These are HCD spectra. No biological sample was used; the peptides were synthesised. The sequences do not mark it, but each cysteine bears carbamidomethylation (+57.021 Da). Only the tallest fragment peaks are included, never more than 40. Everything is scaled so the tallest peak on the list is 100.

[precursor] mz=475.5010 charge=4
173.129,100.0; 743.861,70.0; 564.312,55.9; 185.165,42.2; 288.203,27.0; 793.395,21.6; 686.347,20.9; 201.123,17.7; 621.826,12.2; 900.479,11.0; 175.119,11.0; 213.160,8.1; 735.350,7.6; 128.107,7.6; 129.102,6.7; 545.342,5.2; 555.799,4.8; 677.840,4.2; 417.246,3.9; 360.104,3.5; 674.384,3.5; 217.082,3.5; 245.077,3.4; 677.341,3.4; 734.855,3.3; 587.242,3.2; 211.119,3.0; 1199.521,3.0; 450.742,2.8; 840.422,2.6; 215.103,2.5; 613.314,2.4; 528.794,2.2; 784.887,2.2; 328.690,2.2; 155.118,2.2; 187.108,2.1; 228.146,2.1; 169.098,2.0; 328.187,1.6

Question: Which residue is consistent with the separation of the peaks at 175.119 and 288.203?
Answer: Between the peaks lies a gap of 113.084, matching leucine or isoleucine (L/I), for which the residue mass is 113.084.

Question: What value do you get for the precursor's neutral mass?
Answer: 1897.975 Da, found by subtracting 1.00728 from the m/z and multiplying the difference by 4.

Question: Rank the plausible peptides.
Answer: TVLVDEDARPEEKELR
Estimated probability: 99%
Could also be: n/a

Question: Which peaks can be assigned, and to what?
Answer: 173.129 (a2); 175.119 (y1); 185.165 (VL-CO internal); 187.108 (VD-CO internal); 201.123 (b2); 213.160 (VL internal); 215.103 (VD internal); 217.082 (DE-CO internal); 228.146 (AR internal); 245.077 (DE internal); 288.203 (y2); 328.187 (LVD internal); 328.690 (y5-H2O²⁺); 360.104 (DED internal); 417.246 (y3); 450.742 (y7²⁺); 528.794 (y8²⁺); 545.342 (y4); 555.799 (y9-NH3²⁺); 564.312 (y9²⁺); 621.826 (y10²⁺); 674.384 (y5); 677.341 (y11-H2O²⁺); 677.840 (y11-H2O²⁺ M+1); 686.347 (y11²⁺); 734.855 (y12-H2O²⁺); 735.350 (y12-NH3²⁺); 743.861 (y12²⁺); 784.887 (y13-NH3²⁺); 793.395 (y13²⁺); 900.479 (y7)

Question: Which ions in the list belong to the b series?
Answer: b2.

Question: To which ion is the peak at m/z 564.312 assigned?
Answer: It is y9²⁺ at m/z 564.312: the last 9 residues (ARPEEKELR), charge 2+.

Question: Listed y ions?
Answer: y1, y2, y3, y4, y5, y7, y8, y9, y10, y11, y12 and y13.